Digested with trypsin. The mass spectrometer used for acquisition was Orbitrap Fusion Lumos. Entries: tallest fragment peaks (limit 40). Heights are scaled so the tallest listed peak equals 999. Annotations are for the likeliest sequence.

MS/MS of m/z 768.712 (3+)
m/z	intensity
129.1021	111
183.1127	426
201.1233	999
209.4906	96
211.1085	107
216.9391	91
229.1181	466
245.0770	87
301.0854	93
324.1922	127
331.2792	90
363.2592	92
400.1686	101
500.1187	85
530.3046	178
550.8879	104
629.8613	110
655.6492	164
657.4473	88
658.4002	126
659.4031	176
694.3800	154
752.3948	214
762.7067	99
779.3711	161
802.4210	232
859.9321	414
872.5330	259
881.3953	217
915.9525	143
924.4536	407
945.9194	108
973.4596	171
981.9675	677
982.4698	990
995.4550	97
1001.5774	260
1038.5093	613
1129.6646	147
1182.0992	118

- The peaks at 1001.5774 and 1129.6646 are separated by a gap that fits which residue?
  The peaks are 128.0872 apart, matching lysine (K) with residue mass 128.0950.

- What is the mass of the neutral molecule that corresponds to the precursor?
  2303.114 Da. Working: subtract the proton mass 1.00728 from the m/z, then multiply by 3.

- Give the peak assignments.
  530.3046 [y4], 658.4002 [y5], 872.5330 [y7], 1001.5774 [y8], 1129.6646 [y9], 629.8613 [y10++], 694.3800 [y11++], 802.4210 [y13++], 859.9321 [y14++], 924.4536 [y15++], 981.9675 [y16++], 1038.5093 [y17++], 229.1181 [b2], 973.4596 [y16-NH3++], 211.1085 [b2-H2O], 324.1922 [b3-H2O], 201.1233 [a2], 762.7067 [p-H2O+++], 245.0770 [internal-DE], 982.4698 [y16++ iso1]

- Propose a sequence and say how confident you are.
  EVLDEDTDEEKETLKNQLR
Match probability: 0.99

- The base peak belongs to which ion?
  Ion: a2. m/z: 201.1233. Corresponds to the first 2 residues (EV), charge 1+, minus CO.

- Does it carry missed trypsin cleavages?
  2 altogether: after K11 and K15.